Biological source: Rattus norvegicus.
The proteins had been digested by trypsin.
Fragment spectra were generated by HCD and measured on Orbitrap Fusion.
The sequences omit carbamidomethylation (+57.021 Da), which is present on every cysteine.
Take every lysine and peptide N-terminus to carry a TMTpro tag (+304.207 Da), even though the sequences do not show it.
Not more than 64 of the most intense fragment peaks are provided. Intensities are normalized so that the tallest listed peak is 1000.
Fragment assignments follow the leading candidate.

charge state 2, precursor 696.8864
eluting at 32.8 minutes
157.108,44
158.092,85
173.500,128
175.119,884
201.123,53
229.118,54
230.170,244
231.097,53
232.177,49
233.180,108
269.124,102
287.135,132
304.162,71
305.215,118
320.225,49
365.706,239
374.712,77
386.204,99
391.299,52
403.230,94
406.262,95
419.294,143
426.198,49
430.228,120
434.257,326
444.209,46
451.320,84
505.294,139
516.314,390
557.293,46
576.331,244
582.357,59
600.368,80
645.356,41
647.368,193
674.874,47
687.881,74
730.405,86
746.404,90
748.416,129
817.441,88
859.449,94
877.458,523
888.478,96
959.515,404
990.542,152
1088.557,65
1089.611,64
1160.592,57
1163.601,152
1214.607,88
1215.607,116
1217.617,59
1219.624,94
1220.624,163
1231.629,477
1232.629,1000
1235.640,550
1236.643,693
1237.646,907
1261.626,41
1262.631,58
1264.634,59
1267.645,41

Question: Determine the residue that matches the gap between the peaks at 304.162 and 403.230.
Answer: The separation is 99.068, consistent with valine (V) at residue mass 99.068.

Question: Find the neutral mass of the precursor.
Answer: Taking the proton mass 1.00728 off the m/z and then multiplying by 2 gives 1391.758 Da.

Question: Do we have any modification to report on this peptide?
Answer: None.

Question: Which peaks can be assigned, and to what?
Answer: 175.12 y1 +R; 304.16 y2 +E; 403.23 y3 +V; 516.31 y4 +I; 645.36 y5 +E; 746.40 y6 +T; 817.44 y7 +A; 888.48 y8 +A; 959.52 y9 +A; 434.26 b1 +E; 505.29 b2 +A; 576.33 b3 +A; 647.37 b4 +A; 748.42 b5 +T; 877.46 b6 +E; 990.54 b7 +I; 1089.61 b8 +V; 157.11 y1-H2O; 158.09 y1-NH3; 287.14 y2-NH3; 386.20 y3-NH3; 730.41 b5-H2O; 859.45 b6-H2O; 406.26 a1; 687.88 prec-H2O++; 201.12 internal VE-CO; 229.12 internal VE; 231.10 internal TE; 305.22 cleaved tag

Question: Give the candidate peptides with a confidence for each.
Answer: EAAATEIVER (very strong)

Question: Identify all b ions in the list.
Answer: b1, b2, b3, b4, b5, b6, b7 and b8.

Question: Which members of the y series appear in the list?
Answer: y1, y2, y3, y4, y5, y6, y7, y8 and y9.

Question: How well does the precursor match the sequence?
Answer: The m/z should be 696.8863 in theory, so the error is +0.1 ppm.

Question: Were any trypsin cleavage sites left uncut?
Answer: No, none.